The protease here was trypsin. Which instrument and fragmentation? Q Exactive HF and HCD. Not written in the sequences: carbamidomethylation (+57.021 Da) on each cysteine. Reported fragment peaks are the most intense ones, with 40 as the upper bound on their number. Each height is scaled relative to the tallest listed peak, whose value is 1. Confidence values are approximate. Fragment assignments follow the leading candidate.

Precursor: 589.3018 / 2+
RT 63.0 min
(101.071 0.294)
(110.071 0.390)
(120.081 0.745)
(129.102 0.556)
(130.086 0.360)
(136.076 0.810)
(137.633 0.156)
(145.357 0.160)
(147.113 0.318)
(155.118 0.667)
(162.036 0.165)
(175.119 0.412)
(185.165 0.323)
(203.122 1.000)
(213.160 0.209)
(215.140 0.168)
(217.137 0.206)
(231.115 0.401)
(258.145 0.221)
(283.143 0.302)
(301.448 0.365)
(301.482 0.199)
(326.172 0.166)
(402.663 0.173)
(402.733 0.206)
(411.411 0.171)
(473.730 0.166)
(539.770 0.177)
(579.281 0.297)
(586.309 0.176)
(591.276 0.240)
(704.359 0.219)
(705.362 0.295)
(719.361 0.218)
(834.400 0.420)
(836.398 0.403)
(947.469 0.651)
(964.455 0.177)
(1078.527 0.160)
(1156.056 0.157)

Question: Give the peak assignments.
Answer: a2 203.122 | y7 947.469 | y1-H2O 129.102 | y6 834.400 | b2 231.115 | y1-NH3 130.086 | y1 147.113 | y4 591.276 | y2-H2O 258.145 | y5 719.361 | y8^2+ 539.770 | y8 1078.527

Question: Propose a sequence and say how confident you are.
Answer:
1) VMLDKWEEK	confident